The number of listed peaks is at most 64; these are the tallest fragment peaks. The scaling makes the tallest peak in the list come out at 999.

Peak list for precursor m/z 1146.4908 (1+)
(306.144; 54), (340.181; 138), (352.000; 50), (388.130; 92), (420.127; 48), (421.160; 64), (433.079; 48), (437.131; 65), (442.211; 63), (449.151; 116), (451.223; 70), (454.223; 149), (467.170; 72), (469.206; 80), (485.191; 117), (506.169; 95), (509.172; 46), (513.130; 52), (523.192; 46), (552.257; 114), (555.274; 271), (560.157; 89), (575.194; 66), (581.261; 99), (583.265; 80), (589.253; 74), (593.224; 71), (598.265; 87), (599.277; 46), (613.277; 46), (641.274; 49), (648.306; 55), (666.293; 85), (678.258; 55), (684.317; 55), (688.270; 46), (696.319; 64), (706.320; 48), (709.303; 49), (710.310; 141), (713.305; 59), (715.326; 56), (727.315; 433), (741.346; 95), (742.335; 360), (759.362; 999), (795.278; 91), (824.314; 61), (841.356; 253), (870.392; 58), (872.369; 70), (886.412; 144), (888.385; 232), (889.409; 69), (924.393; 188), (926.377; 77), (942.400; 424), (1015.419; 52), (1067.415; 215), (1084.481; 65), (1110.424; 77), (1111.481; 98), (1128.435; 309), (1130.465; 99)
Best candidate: EEEPLENTW, probability 99%
Bonds covered: 7 of 8; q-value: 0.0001; Precursor neutral mass: 1145.484 Da; Residues the ladder does not order: none
Matched peaks:
y(2) 306.144
y(6) 759.362
y(7) 888.385
b(3) 388.130
b(4) 485.191
b(5) 598.265
b(6) 727.315
b(7) 841.356
b(8) 942.400
y(6)-H2O 741.346
y(6)-NH3 742.335
y(7)-H2O 870.392
b(4)-H2O 467.170
b(6)-H2O 709.303
b(7)-NH3 824.314
b(8)-H2O 924.393
internal EPL 340.181
internal PLEN 454.223
internal PLENT 555.274
b(5) 13C 599.277

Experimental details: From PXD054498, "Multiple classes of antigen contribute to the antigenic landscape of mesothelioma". This one is from Homo sapiens. The sample: material: pleural effusion cells; clinical group: epithelioid malignant pleural mesothelioma; extract: HLA class I peptides (W6/32 immunoprecipitation). The experiment did not involve protease digestion of the sample. What were the spectra measured on? Bruker Daltonics timsTOF series.